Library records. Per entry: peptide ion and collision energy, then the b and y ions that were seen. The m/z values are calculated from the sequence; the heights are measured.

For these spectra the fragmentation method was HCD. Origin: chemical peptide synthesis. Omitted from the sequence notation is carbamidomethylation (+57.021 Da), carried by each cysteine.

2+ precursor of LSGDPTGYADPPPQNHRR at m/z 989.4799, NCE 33
175.1190 136 y1+
201.1234 21 b2+
331.2201 10 y2+
373.1718 47 b4+
468.2790 18 y3+
571.2722 41 b6+
628.2937 48 b7+
791.3570 85 b8+
803.3976 101 y14++
807.4332 53 y6+
862.3941 38 b9+
904.4860 19 y7+
977.4211 278 b10+
1001.5388 999 y8+

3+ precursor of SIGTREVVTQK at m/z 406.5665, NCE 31
147.1128 199 y1+
201.1234 146 b2+
258.1448 212 b3+
275.1714 57 y2+
322.6718 3 b6++
359.1925 21 b4+
372.2060 38 b7++
376.2191 117 y3+
421.7402 5 b8++
430.2534 3 y7++
472.2640 3 b9++
475.2875 39 y4+
480.7773 30 y8++
509.2880 999 y9++
515.2936 79 b5+
565.8300 45 y10++
574.3559 11 y5+
644.3362 32 b6+
703.3985 18 y6+
743.4046 245 b7+
842.4730 14 b8+

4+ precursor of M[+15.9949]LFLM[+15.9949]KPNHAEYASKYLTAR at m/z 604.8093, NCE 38
175.1190 419 y1+
246.1561 80 y2+
261.1267 382 b2+
347.2037 376 y3+
408.1952 282 b3+
460.2878 588 y4+
623.3511 999 y5+
636.8328 96 y11++
751.4461 143 y6+
762.3837 165 y13++
810.9101 267 y14++
838.4781 274 y7+
874.9576 165 y15++
1072.5786 163 y9+
1201.6212 160 y10+
1272.6583 135 y11+

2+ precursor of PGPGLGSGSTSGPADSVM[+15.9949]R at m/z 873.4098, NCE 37
155.0815 999 b2+
175.1190 379 y1+
252.1343 100 b3+
309.1557 744 b4+
322.1544 47 y2+
421.2228 45 y3+
422.2398 292 b5+
479.2613 69 b6+
508.2548 398 y4+
623.2817 50 y5+
710.3468 41 b9+
791.3716 89 y7+
796.3727 102 y17++
848.3931 126 y8+
935.4251 115 y9+
955.4479 56 b12+
1036.4728 101 y10+
1123.5048 65 y11+
1180.5262 71 y12+
1267.5583 77 y13+
1324.5797 162 y14+

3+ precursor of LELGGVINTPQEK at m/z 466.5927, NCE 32
147.1128 170 y1+
243.1339 999 b2+
276.1554 78 y2+
356.2180 47 b3+
404.2140 46 y3+
470.2609 53 b5+
501.2667 457 y4+
569.3293 199 b6+
602.3144 70 y5+
716.3574 79 y6+
829.4414 29 y7+

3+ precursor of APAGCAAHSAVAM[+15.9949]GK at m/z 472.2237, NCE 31
147.1128 222 y1+
169.0972 408 b2+
204.1343 86 y2+
240.1343 94 b3+
408.7053 105 y8++
422.2068 110 y4+
444.2238 80 y9++
588.2684 670 y12++
623.7870 999 y13++
672.3134 315 y14++
679.3444 253 y7+
816.4033 136 y8+

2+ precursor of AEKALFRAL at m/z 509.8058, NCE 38
132.1019 13 y1+
201.0870 66 b2+
203.1390 10 y2+
329.1819 33 b3+
359.2401 53 y3+
400.2191 96 b4+
408.7400 13 b7++
409.7660 69 y7++
474.2873 3 y8++
506.3085 276 y4+
513.3031 10 b5+
619.3926 474 y5+
690.4297 999 y6+
816.4727 3 b7+
818.5247 278 y7+
947.5673 20 y8+

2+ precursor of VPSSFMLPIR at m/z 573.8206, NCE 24
175.1190 47 y1+
197.1284 111 b2+
284.1605 37 b3+
288.2030 6 y2+
371.1925 33 b4+
385.2558 122 y3+
475.7600 12 y8++
498.3398 62 y4+
518.2609 27 b5+
524.2864 999 y9++
629.3803 136 y5+
649.3014 12 b6+
762.3855 27 b7+
776.4487 74 y6+
863.4808 102 y7+
950.5128 284 y8+
1047.5656 52 y9+

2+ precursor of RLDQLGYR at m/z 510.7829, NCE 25
175.1190 396 y1+
270.1924 72 b2+
313.6847 14 b5++
338.1823 24 y2+
342.1954 34 b6++
385.2194 999 b3+
395.2037 39 y3+
423.7271 16 b7++
508.2878 38 y4+
513.2780 72 b4+
626.3621 112 b5+
636.3464 664 y5+
683.3835 142 b6+
751.3734 81 y6+
846.4468 222 b7+
864.4574 138 y7+

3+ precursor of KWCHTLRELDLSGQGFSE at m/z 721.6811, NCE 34
148.0604 815 y1+
235.0925 999 y2+
382.1609 41 y3+
556.2769 44 b8++
612.2711 45 b4+
612.8190 56 b9++
669.3203 26 y12++
670.3324 454 b10++
726.8745 251 b11++
770.3904 222 b12++
798.9012 186 b13++
862.9305 150 b14++
891.4412 437 b15++
964.9754 81 b16++
1008.4915 33 b17++
1339.6576 40 b10+